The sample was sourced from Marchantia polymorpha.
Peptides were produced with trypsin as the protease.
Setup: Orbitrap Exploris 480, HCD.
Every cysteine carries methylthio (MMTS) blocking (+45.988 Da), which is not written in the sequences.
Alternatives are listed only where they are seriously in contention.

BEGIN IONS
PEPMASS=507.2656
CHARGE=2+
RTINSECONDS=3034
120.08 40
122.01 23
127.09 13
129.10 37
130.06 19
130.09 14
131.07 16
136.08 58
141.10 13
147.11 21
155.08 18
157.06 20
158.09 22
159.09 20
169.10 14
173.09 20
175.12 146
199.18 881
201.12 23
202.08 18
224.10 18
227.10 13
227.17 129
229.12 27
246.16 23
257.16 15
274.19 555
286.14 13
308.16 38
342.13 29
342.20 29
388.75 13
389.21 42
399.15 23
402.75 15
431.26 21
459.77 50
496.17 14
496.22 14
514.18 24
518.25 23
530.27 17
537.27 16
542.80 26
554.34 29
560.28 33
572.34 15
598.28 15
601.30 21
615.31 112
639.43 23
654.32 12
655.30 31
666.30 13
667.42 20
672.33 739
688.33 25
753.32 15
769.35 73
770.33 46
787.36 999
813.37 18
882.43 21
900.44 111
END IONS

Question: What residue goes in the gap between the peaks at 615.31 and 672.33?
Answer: The observed gap, 57.02, agrees with the residue mass of glycine (G), 57.02.

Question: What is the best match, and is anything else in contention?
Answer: LIDGPEDVR
Certainty: very high, 99%

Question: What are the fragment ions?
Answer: int GP-CO (127.09) | int GP (155.08) | y1-NH3 (158.09) | y1 (175.12) | a2 (199.18) | int ID-CO (201.12) | int PE (227.10) | b2 (227.17) | int ID (229.12) | y2-NH3 (257.16) | y2 (274.19) | int IDG (286.14) | y5^2+ (308.16) | int PED (342.13) | b3 (342.20) | y3 (389.21) | int DGPE (399.15) | y4 (518.25) | y5-NH3 (598.28) | y5 (615.31) | y6-H2O (654.32) | y6-NH3 (655.30) | y6 (672.33) | y7-H2O (769.35) | y7-NH3 (770.33) | y7 (787.36) | y8-H2O (882.43) | y8 (900.44)